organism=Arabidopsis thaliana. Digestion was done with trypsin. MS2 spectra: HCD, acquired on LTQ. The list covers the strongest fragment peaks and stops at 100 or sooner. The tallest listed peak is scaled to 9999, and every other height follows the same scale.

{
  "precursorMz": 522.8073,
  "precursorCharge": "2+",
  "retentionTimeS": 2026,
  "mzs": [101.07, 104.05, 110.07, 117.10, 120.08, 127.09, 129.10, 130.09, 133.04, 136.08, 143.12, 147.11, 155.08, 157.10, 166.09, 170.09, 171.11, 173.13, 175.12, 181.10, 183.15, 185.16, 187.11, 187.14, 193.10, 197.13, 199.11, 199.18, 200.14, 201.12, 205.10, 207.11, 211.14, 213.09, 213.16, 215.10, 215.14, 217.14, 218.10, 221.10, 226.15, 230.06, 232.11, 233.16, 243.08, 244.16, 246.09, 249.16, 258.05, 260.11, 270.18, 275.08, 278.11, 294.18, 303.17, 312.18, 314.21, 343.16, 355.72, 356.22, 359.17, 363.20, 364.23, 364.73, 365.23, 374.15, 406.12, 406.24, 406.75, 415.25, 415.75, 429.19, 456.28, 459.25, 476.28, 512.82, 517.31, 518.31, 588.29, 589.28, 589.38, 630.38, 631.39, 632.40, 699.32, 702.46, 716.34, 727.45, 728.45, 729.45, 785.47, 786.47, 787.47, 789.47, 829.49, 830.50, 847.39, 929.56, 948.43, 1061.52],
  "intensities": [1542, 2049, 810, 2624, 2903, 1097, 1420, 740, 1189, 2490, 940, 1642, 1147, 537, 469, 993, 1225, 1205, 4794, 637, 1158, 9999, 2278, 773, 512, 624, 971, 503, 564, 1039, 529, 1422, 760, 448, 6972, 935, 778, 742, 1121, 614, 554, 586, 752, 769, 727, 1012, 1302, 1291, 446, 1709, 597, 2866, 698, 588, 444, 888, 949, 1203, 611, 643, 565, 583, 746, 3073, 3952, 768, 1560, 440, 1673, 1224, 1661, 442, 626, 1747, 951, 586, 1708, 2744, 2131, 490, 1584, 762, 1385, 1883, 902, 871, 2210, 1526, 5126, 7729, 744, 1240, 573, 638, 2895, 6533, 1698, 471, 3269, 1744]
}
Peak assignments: {"y1+": 175.12, "y3+": 363.20, "y4+": 476.28, "y5+": 589.38, "y6+": 702.46, "y7+": 830.50, "y7++": 415.75, "y8+": 929.56, "b2+": 215.10, "b3+": 343.16, "y7-H2O++": 406.75, "y8-H2O++": 456.28, "a2+": 187.11, "imm(Q)": 101.07}
First choice: DVQILLTSR
Estimated confidence: 99%
Mods: none; Elemental formula: C45H81N13O15; Intensity explained: 17%; Stretches of unproven order: T7-S8
Apparently also in the isolation window: VC(+57.02)NMLTMQEFHR/3 at m/z 522.57, with b2+ 260.11, y2+ 312.18, b3+ 374.15, y3+ 459.25, y4+ 588.29, y5+ 716.34, y6+ 847.39, y7+ 948.43, y8+ 1061.52